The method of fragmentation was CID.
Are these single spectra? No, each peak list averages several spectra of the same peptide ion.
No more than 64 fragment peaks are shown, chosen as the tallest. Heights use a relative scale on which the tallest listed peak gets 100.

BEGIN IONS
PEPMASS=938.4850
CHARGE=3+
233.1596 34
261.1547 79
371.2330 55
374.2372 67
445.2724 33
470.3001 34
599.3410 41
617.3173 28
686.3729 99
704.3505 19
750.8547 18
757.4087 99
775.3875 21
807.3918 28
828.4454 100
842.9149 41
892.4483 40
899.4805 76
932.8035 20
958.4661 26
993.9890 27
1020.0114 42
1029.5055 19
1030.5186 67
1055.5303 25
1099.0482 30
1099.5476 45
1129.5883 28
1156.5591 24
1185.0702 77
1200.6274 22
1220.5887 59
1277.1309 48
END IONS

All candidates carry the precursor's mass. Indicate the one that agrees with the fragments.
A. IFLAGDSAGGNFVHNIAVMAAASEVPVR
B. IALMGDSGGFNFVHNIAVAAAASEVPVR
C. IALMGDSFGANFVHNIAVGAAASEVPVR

Choice A, IFLAGDSAGGNFVHNIAVMAAASEVPVR.

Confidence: 0.99
Ions assigned: a2 233.1596; b2 261.1547; y3 371.2330; b3 374.2372; b4 445.2724; y4 470.3001; y5 599.3410; b6 617.3173; y6 686.3729; b7 704.3505; b15(2+) 750.8547; y7 757.4087; b8 775.3875; b16(2+) 807.3918; y8 828.4454; b17(2+) 842.9149; b18(2+) 892.4483; y9 899.4805; p-17(3+) 932.8035; y20(2+) 1020.0114; y10 1030.5186; y21(2+) 1055.5303; y22(2+) 1099.0482; y22(2+)+i 1099.5476; y11 1129.5883; y23(2+) 1156.5591; y24(2+) 1185.0702; y12 1200.6274; y25(2+) 1220.5887; y26(2+) 1277.1309